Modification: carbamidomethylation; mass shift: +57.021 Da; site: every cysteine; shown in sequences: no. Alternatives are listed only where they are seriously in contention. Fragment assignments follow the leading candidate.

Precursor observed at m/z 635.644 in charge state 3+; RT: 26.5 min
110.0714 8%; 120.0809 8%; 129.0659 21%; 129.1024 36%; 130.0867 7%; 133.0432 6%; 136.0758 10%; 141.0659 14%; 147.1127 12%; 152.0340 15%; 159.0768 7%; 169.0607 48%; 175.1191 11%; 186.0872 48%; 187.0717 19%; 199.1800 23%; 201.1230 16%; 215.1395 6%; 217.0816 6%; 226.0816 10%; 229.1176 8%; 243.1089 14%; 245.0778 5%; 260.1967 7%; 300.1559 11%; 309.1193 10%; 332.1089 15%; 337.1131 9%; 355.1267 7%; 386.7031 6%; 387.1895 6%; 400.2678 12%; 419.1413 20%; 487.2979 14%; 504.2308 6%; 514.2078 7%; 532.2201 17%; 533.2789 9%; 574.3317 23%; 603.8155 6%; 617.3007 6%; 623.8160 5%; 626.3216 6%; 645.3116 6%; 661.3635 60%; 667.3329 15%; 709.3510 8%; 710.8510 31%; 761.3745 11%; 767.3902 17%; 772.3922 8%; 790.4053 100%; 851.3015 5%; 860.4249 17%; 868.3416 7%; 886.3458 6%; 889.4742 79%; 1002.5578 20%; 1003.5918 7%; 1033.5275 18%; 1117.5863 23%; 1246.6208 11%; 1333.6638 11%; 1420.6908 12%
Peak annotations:
- 147.1127: y1 +K
- 400.2678: y3 +PR
- 487.2979: y4 +S
- 574.3317: y5 +S
- 661.3635: y6 +S
- 790.4053: y7 +E
- 889.4742: y8 +V
- 1002.5578: y9 +I
- 1117.5863: y10 +D
- 1246.6208: y11 +E
- 623.8160: y11^2+
- 1333.6638: y12 +S
- 667.3329: y12^2+
- 1420.6908: y13 +S
- 710.8510: y13^2+
- 767.3902: y14^2+ +L
- 860.4249: y16^2+ +GE
- 186.0872: b2 +GQ
- 243.1089: b3 +G
- 129.1024: y1-H2O
- 130.0867: y1-NH3
- 772.3922: y7-H2O
- 386.7031: y7-H2O^2+
- 387.1895: y7-NH3^2+
- 169.0607: b2-NH3
- 226.0816: b3-NH3
- 355.1267: b4-NH3
- 886.3458: b9-NH3
- 159.0768: GE-CO internal
- 187.0717: GE internal
- 201.1230: LS internal
- 217.0816: SE internal
- 229.1176: DI internal
- 245.0778: ED internal
- 300.1559: GEL internal
- 332.1089: SED internal
- 419.1413: SSED internal
Likeliest peptide: GQGELSSEDIVESSSPRK
Estimated probability: 99%
Elemental formula: C77H129N23O33 | Observed mass: 1903.910 Da | Residues the ladder does not order: G1-Q2, P16-R17

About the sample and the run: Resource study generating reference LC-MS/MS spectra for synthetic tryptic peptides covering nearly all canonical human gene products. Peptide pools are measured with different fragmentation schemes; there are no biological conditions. Experimental condition: run type: standard. Which fragmentation method? HCD. Material: synthetic peptides.